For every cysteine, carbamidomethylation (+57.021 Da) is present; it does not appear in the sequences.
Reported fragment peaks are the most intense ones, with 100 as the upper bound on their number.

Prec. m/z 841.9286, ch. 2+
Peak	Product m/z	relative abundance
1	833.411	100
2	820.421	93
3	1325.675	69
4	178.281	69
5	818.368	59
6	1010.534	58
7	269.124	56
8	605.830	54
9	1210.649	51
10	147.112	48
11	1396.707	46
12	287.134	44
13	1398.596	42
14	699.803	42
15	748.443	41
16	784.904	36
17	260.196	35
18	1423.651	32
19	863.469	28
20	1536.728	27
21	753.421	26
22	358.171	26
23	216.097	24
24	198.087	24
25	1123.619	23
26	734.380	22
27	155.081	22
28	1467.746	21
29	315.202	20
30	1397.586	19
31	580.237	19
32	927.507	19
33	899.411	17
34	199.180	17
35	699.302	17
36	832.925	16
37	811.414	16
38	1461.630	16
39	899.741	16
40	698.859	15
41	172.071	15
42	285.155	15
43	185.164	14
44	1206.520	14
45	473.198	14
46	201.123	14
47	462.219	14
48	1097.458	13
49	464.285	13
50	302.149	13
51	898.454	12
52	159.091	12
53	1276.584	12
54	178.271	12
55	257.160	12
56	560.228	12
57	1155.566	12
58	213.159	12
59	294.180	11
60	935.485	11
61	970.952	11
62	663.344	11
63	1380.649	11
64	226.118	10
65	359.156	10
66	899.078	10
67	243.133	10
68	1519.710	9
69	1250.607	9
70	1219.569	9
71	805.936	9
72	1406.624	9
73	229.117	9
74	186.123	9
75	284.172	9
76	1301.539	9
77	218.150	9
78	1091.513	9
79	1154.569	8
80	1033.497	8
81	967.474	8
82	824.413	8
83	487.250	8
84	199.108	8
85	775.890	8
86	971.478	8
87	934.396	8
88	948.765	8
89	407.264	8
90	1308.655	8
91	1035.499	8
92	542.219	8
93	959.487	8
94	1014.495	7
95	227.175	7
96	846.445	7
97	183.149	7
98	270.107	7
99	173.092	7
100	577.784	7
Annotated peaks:
147.112  y1
260.196  y2
407.264  y3
464.285  y4
748.443  y6
863.469  y7
1010.534  y8
1123.619  y9
1210.649  y10
605.830  y10++
1325.675  y11
663.344  y11++
1396.707  y12
698.859  y12++
1467.746  y13
734.380  y13++
784.904  y14++
216.097  b2
287.134  b3
358.171  b4
473.198  b5
560.228  b6
1091.513  b10
1219.569  b11
1276.584  b12
1423.651  b13
1536.728  b14
846.445  y7-NH3
1308.655  y11-NH3
775.890  y14-H2O++
198.087  b2-H2O
269.124  b3-H2O
542.219  b6-H2O
1406.624  b13-NH3
1519.710  b14-NH3
832.925  parent-H2O++
833.411  parent-NH3++
155.081  internal TA-H2O
173.092  internal TA
201.123  internal SL
359.156  internal TAAD
Peptide: [+43.0058]-ATAADSLFDRQGFLK, 0.90
Modifications: carbamylation on the N-terminus
Chemical formula: C74H115N21O24
Monoisotopic mass: 1681.8424 Da
Mass error: +0.2 ppm
Intensity explained: 54%

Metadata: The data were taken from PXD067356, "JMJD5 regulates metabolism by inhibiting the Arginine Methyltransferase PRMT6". The study covers Homo sapiens and Mus musculus. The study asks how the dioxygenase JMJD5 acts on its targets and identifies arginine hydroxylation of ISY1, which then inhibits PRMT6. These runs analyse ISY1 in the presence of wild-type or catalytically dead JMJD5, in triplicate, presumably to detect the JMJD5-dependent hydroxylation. Conditions of this sample: genotype: JMJD5 wild type. Protease used: trypsin. The mass spectrometer used was Orbitrap Fusion Lumos, with HCD as the fragmentation method.